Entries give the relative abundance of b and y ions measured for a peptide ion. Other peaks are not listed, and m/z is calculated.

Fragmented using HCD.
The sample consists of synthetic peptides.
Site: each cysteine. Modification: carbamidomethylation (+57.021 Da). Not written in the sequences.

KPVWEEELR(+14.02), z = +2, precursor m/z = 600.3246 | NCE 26
536.277;999 = y8^2+,1071.547;749 = y8
875.426;689 = y6,302.219;440 = y2
974.494;440 = y7,898.430;280 = b7
226.155;230 = b2,689.346;230 = y5
325.223;190 = b3,560.304;120 = y4
511.303;100 = b4,189.135;80 = y1
431.261;60 = y3,1011.515;60 = b8
640.345;50 = b5,769.388;40 = b6
487.751;20 = y7^2+

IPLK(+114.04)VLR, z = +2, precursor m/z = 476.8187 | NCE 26
420.277;999 = y6^2+,839.546;190 = y6
742.493;120 = y5,629.409;70 = y4
211.144;40 = b2,175.119;30 = y1
387.271;30 = y3,288.203;20 = y2
371.750;20 = y5^2+,566.366;10 = b4
665.434;10 = b5

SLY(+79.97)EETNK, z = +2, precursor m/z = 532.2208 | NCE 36
863.318;999 = y6,362.203;450 = y3
261.156;420 = y2,201.123;370 = b2
620.289;280 = y5,491.246;240 = y4
444.153;220 = b3,147.113;190 = y1
488.705;150 = y7^2+,573.196;70 = b4
976.402;40 = y7,702.238;20 = b5

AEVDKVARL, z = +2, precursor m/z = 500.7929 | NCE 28
400.753;999 = y7^2+,201.087;839 = b2
701.430;739 = y6,458.309;470 = y4
800.499;460 = y7,586.404;420 = y5
465.274;330 = y8^2+,359.240;240 = y3
435.246;180 = b8^2+,351.219;170 = y6^2+
293.705;100 = y5^2+,300.155;100 = b3
415.182;100 = b4,642.346;60 = b6
288.203;50 = y2,543.277;30 = b5
929.541;20 = y8,713.383;10 = b7

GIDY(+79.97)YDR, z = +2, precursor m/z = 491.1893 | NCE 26
811.266;999 = y5,696.239;160 = y4
171.113;150 = b2,406.137;100 = y5^2+
453.209;80 = y3,462.679;70 = y6^2+
175.119;60 = y1,286.140;40 = b3
290.146;40 = y2,529.169;10 = b4

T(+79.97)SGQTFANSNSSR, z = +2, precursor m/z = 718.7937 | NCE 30
1111.513;999 = y10,735.338;779 = y7
882.406;699 = y8,983.454;629 = y9
664.301;529 = y6,550.258;330 = y5
556.260;320 = y10^2+,463.226;150 = y4
349.183;130 = y3,1255.566;130 = y12
262.151;70 = y2,175.119;50 = y1
1168.534;50 = y11,441.707;40 = y8^2+
269.053;30 = b2,492.231;20 = y9^2+

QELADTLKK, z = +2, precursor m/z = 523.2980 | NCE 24
147.113;999 = y1,788.488;940 = y7
675.404;764 = y6,258.108;470 = b2
489.340;470 = y4,604.366;411 = y5
275.208;294 = y2,394.747;294 = y7^2+
371.193;176 = b3,917.530;176 = y8
771.388;118 = b7,459.269;59 = y8^2+
557.257;59 = b5

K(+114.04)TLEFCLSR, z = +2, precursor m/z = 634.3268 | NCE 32
924.461;999 = y7,1025.508;539 = y8
811.377;470 = y6,682.334;390 = y5
535.266;150 = y4,175.119;120 = y1
344.193;110 = b2,262.151;90 = y2
375.235;80 = y3,457.277;70 = b3
586.320;60 = b4,733.388;40 = b5

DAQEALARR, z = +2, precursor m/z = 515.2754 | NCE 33
457.762;999 = y8^2+,175.119;280 = y1
293.693;160 = y5^2+,422.243;130 = y7^2+
187.071;120 = b2,315.130;90 = b3
586.378;80 = y5,855.432;80 = b8
715.421;70 = y6,444.173;60 = b4
358.214;30 = y6^2+,402.257;30 = y3
331.220;10 = y2,843.480;10 = y7

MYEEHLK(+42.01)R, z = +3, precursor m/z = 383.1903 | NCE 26
508.762;999 = y7^2+,458.309;360 = y3
298.187;330 = y4^2+,724.410;310 = y5
595.367;270 = y4,427.230;220 = y6^2+
345.224;190 = y2,362.709;160 = y5^2+
175.119;100 = y1,853.453;100 = y6
295.111;20 = b2,229.658;10 = y3^2+

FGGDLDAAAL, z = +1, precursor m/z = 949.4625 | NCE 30
377.146;999 = b4,605.257;500 = b6
747.331;470 = b8,676.294;350 = b7
490.230;300 = b5,818.368;170 = b9
205.097;110 = b2,262.119;100 = b3
203.139;60 = y2,132.102;30 = y1

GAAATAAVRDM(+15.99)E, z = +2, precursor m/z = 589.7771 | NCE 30
908.414;999 = y8,807.367;939 = y7
736.329;879 = y6,200.103;789 = b3
665.292;450 = y5,566.224;330 = y4
271.140;310 = b4,979.451;280 = y9
372.188;220 = b5,129.066;180 = b2
443.225;130 = b6,514.262;70 = b7
1050.488;70 = y10,454.711;60 = y8^2+
769.432;60 = b9,148.060;50 = y1
295.096;40 = y2,410.123;40 = y3
884.458;30 = b10,404.187;20 = y7^2+
525.748;20 = y10^2+

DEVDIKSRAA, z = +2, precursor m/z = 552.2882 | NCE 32
760.431;999 = y7,245.077;926 = b2
532.320;636 = y5,645.404;527 = y6
430.253;454 = y8^2+,404.225;345 = y4
859.500;345 = y8,380.719;291 = y7^2+
459.172;272 = b4,323.206;182 = y6^2+
472.246;127 = b8^2+,344.145;109 = b3
494.775;109 = y9^2+,572.256;54 = b5

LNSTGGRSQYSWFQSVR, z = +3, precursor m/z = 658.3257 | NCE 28
873.421;999 = y15^2+,779.381;330 = y13^2+
930.443;330 = y16^2+,829.905;290 = y14^2+
228.134;190 = b2,636.346;150 = y5
489.278;80 = y4,822.426;80 = y6
909.458;80 = y7,361.219;50 = y3
750.871;50 = y12^2+,175.119;30 = y1
315.166;30 = b3,318.677;20 = y5^2+
411.716;20 = y6^2+,901.449;20 = b9
1072.521;20 = y8,669.315;10 = b12^2+
1151.544;10 = b11